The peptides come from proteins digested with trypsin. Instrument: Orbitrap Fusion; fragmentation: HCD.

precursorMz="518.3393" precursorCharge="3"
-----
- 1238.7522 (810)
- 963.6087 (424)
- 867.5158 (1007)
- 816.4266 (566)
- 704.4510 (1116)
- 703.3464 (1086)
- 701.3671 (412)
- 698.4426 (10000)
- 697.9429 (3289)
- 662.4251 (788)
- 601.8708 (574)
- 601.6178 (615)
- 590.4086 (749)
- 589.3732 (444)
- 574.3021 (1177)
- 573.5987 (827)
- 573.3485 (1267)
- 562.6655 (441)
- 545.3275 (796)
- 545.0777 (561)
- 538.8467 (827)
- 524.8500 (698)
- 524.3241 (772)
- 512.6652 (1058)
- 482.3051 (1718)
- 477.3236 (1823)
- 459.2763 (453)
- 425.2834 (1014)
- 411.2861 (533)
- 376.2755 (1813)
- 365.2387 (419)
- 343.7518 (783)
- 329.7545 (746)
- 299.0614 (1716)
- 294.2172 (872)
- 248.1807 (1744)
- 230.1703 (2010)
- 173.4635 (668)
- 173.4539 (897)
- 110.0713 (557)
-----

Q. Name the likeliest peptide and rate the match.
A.
#1 [TMT6plex]-K[TMT6plex]VYNITK[TMT6plex], probability 99%

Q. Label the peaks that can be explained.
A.
whole tag	230.1703
b1++	294.2172
b2++	343.7518
y1	376.2755
b3++	425.2834
y2	477.3236
b4++	482.3051
prec-NH3+++	512.6652
b5++	538.8467
b6++	589.3732
y3	590.4086
y4	704.4510
y5	867.5158
b4	963.6087